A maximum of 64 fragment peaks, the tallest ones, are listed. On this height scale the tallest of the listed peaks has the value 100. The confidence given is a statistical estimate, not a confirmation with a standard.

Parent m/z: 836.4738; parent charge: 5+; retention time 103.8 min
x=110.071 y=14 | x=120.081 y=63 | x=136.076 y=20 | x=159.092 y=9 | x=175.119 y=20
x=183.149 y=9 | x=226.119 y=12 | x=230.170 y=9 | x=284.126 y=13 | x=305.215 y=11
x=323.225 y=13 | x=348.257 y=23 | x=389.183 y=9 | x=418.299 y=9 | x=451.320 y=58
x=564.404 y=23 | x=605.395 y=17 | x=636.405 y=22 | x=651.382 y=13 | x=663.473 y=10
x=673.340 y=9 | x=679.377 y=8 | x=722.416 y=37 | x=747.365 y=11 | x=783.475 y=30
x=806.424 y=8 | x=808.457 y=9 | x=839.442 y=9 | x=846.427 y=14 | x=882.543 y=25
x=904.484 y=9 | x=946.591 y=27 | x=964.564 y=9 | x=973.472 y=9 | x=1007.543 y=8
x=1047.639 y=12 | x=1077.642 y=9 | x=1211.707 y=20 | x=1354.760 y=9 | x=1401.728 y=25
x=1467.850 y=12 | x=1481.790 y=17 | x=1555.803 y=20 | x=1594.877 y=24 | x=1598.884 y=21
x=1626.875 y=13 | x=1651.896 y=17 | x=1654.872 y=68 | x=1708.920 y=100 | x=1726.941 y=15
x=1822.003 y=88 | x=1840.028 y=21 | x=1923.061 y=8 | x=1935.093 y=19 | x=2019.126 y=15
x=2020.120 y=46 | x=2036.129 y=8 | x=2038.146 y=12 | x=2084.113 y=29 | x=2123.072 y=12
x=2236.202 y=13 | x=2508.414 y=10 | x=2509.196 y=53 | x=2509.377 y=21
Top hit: [TMTpro]-LLLADEN[Deamidated]GHVGGINLLTAGAMAGVPAASLVTPADVIK[TMTpro]
Assignment confidence: 0.75
Other candidates: something else (0.25)
Fragment annotation:
x=110.071 y=14 "imm(H)" | x=120.081 y=63 "?" | x=136.076 y=20 "?" | x=159.092 y=9 "?" | x=175.119 y=20 "?"
x=183.149 y=9 "?" | x=226.119 y=12 "?" | x=230.170 y=9 "?" | x=284.126 y=13 "internal PAD" | x=305.215 y=11 "intact tag"
x=323.225 y=13 "?" | x=348.257 y=23 "?" | x=389.183 y=9 "?" | x=418.299 y=9 "b1" | x=451.320 y=58 "y1"
x=564.404 y=23 "y2" | x=605.395 y=17 "?" | x=636.405 y=22 "?" | x=651.382 y=13 "?" | x=663.473 y=10 "y3"
x=673.340 y=9 "?" | x=679.377 y=8 "?" | x=722.416 y=37 "?" | x=747.365 y=11 "?" | x=783.475 y=30 "?"
x=806.424 y=8 "?" | x=808.457 y=9 "?" | x=839.442 y=9 "?" | x=846.427 y=14 "?" | x=882.543 y=25 "?"
x=904.484 y=9 "?" | x=946.591 y=27 "y6" | x=964.564 y=9 "?" | x=973.472 y=9 "?" | x=1007.543 y=8 "?"
x=1047.639 y=12 "y7" | x=1077.642 y=9 "?" | x=1211.707 y=20 "?" | x=1354.760 y=9 "?" | x=1401.728 y=25 "?"
x=1467.850 y=12 "?" | x=1481.790 y=17 "b12" | x=1555.803 y=20 "?" | x=1594.877 y=24 "b13" | x=1598.884 y=21 "?"
x=1626.875 y=13 "?" | x=1651.896 y=17 "?" | x=1654.872 y=68 "?" | x=1708.920 y=100 "b14" | x=1726.941 y=15 "?"
x=1822.003 y=88 "b15" | x=1840.028 y=21 "?" | x=1923.061 y=8 "?" | x=1935.093 y=19 "b16" | x=2019.126 y=15 "b17-NH3"
x=2020.120 y=46 "?" | x=2036.129 y=8 "b17" | x=2038.146 y=12 "?" | x=2084.113 y=29 "?" | x=2123.072 y=12 "?"
x=2236.202 y=13 "?" | x=2508.414 y=10 "?" | x=2509.196 y=53 "?" | x=2509.377 y=21 "?"

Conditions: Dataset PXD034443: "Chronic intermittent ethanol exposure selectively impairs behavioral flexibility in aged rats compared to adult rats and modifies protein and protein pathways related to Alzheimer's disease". organism=Rattus norvegicus. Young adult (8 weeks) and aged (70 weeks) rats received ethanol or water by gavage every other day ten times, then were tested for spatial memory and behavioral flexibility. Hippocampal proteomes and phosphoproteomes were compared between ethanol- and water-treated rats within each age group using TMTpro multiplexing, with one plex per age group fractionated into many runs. The sample: material: hippocampus; time: young adult (8 weeks old at start); tmt mix: ethanol gavage and water gavage rats; fraction: 13. For digestion, trypsin was used. Instrument for these spectra: Q Exactive HF.